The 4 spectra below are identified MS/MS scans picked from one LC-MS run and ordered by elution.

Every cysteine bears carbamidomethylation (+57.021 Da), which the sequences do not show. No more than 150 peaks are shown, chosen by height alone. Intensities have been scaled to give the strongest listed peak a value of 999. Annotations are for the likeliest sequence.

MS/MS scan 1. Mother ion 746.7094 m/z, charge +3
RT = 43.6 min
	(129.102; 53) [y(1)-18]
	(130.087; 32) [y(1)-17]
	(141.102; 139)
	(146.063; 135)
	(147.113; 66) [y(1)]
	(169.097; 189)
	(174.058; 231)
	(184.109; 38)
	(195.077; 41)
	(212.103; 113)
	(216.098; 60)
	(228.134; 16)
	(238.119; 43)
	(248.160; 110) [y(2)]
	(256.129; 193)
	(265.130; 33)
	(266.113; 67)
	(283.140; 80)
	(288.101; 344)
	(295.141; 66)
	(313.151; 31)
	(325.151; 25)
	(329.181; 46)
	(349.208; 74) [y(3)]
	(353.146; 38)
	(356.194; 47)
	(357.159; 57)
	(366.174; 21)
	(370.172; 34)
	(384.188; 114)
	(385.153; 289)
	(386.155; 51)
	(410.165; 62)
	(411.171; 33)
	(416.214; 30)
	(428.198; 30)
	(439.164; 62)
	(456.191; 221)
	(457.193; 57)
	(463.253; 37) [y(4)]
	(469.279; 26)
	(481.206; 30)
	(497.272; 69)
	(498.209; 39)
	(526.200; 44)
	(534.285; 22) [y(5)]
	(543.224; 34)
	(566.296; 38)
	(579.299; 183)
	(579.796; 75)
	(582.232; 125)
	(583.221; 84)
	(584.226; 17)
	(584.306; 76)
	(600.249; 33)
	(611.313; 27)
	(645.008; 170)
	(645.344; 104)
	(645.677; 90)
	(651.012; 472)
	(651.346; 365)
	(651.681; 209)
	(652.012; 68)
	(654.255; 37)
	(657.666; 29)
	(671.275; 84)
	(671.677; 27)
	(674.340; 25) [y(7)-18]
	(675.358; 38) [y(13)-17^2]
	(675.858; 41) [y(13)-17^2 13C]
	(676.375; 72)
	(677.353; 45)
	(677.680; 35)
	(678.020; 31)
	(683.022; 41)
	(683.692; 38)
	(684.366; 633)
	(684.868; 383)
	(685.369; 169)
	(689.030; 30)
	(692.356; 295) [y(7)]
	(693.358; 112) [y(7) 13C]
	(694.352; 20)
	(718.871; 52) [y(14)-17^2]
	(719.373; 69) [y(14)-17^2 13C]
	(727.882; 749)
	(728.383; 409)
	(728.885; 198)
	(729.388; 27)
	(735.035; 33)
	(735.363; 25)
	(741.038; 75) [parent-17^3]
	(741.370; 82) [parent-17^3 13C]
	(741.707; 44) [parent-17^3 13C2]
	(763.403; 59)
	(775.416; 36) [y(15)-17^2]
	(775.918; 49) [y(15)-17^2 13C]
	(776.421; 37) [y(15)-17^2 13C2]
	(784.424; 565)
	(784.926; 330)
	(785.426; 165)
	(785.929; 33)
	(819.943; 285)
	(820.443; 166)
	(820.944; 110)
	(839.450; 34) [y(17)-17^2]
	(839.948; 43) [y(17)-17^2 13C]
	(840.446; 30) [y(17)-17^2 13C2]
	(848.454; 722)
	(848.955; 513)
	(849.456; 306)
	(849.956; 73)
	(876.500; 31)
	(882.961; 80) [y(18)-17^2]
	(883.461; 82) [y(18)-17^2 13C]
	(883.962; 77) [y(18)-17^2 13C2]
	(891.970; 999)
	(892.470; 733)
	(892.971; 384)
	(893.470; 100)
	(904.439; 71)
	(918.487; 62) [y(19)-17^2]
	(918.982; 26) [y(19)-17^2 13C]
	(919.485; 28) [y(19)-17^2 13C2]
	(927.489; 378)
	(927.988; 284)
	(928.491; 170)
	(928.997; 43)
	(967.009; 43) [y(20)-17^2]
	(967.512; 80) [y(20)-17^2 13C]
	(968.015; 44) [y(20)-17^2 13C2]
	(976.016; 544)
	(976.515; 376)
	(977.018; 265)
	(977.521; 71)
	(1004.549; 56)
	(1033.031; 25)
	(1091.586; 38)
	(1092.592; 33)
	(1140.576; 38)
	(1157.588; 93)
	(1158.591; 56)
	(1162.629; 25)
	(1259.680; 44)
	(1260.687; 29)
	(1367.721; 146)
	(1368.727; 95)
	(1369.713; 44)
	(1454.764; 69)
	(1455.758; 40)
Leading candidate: [Carbamyl]-MNPASGALSPLPRPNGTANTTK (0.90)
Modified residues: carbamylation on the N-terminus | Formula: C93H156N30O32S | Precursor mass error: -7.1 ppm | Explained intensity: 10%

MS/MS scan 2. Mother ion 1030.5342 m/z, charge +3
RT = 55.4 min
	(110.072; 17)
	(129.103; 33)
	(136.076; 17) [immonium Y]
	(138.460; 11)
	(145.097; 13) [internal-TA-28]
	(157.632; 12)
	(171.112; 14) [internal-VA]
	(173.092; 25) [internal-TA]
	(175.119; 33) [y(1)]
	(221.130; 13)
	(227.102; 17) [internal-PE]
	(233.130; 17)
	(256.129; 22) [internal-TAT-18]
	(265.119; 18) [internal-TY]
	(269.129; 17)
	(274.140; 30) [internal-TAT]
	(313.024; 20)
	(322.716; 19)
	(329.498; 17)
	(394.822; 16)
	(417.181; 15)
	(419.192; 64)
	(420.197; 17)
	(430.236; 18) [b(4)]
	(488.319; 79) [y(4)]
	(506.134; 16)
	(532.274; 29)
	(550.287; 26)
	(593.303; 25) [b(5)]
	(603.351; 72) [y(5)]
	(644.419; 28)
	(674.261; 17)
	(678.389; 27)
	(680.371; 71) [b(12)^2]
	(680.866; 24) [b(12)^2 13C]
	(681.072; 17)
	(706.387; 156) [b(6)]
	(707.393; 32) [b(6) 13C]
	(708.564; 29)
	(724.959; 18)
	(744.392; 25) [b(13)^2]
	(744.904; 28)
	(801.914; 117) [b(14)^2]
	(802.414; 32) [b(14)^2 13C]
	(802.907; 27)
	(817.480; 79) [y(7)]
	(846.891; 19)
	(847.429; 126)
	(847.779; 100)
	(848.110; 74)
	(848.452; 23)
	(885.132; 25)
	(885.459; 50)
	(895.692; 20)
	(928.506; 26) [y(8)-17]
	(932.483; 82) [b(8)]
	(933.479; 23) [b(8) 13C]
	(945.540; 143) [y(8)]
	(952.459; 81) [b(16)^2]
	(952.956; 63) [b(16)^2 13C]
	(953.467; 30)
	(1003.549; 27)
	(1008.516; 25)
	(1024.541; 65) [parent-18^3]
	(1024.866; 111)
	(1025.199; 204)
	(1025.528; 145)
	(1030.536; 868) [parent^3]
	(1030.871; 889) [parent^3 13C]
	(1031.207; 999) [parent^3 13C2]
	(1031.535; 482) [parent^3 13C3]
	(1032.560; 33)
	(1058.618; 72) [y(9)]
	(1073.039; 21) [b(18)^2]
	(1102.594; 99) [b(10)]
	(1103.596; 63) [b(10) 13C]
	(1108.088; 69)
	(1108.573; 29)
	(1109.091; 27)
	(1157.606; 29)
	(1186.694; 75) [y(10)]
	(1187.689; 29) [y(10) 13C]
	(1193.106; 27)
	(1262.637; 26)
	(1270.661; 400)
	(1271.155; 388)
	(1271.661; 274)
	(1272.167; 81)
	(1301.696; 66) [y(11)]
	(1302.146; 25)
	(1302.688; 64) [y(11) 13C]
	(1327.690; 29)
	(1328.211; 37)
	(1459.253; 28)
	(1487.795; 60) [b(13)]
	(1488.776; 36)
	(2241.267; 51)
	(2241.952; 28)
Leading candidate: RTATYLPEVAKEQDWDQIQTIDSLLR (0.99)
Modified residues: none | Formula: C136H217N37O45 | Precursor mass error: -0.7 ppm | Explained intensity: 62%

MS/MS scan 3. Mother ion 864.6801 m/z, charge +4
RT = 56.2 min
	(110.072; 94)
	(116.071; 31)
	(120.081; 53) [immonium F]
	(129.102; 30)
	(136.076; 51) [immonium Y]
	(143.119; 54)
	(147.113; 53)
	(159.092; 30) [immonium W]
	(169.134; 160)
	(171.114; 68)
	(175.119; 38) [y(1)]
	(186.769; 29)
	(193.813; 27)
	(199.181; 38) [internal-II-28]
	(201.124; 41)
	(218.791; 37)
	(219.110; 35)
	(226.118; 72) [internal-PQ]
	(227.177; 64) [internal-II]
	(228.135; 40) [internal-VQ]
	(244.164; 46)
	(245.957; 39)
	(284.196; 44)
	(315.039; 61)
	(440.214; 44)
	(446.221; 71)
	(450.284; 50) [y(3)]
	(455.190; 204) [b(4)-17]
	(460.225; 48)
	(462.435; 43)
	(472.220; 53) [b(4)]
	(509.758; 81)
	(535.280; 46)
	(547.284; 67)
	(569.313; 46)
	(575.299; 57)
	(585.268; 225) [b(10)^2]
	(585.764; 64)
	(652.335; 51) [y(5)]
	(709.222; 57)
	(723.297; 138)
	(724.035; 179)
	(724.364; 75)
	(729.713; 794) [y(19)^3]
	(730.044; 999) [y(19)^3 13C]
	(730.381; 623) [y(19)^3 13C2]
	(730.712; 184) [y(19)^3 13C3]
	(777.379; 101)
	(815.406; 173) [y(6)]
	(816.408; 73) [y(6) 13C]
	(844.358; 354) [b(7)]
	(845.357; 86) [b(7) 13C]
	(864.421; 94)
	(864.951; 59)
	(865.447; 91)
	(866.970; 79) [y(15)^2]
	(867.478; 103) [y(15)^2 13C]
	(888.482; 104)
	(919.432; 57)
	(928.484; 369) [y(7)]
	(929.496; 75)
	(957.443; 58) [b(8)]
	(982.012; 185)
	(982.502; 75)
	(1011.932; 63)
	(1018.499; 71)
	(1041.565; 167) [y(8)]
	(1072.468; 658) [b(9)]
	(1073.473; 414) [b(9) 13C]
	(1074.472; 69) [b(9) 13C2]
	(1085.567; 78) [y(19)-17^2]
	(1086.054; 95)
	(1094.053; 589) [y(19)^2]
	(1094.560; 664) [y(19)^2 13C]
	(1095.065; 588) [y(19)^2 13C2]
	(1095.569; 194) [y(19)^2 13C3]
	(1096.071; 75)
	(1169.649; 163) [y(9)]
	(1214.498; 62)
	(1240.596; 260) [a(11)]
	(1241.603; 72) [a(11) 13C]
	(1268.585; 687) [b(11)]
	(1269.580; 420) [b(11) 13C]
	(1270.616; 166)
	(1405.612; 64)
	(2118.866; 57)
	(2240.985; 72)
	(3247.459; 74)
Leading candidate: DRAEWADIDPVPQNDGPNPVVQIIYSDKFR as its M+1 isotope (0.85); or none of these (0.15)
Modified residues: none | Formula: C154H232N42O49 | Explained intensity: 74%

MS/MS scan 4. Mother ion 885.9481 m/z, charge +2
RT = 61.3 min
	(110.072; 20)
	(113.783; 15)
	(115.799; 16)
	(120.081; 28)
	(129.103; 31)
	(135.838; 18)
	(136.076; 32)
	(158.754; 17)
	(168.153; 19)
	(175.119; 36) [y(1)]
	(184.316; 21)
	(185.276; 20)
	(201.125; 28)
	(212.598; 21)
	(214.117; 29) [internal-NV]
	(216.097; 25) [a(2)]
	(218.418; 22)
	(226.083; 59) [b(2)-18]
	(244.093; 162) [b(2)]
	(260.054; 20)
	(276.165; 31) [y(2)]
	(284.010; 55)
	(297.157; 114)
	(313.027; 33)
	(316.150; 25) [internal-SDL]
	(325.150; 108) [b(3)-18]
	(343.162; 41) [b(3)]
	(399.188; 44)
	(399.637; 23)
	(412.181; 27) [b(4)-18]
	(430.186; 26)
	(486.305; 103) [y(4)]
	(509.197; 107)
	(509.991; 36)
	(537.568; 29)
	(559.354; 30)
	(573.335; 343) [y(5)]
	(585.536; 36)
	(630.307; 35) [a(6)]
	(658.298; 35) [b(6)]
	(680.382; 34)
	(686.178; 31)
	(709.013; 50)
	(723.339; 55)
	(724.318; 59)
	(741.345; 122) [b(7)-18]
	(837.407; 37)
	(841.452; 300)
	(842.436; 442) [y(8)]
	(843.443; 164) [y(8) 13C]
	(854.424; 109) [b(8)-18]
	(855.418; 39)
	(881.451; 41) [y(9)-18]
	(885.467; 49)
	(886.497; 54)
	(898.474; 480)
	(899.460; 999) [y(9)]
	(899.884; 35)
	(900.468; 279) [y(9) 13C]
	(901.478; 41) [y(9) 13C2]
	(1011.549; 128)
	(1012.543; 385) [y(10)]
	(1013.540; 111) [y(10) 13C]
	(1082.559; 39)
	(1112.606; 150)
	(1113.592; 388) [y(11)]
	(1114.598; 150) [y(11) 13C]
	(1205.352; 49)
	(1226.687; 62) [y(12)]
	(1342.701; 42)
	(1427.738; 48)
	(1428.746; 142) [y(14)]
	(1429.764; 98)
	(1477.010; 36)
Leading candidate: ENVSDLTLGPGN[Deamidated]SPITR (0.99)
Modified residues: deamidation on N12 | Formula: C74H123N21O29 | Precursor mass error: +1.2 ppm | Explained intensity: 63%

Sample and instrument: The biological source of the sample is Homo sapiens. The digestion used trypsin. Acquired with HCD fragmentation.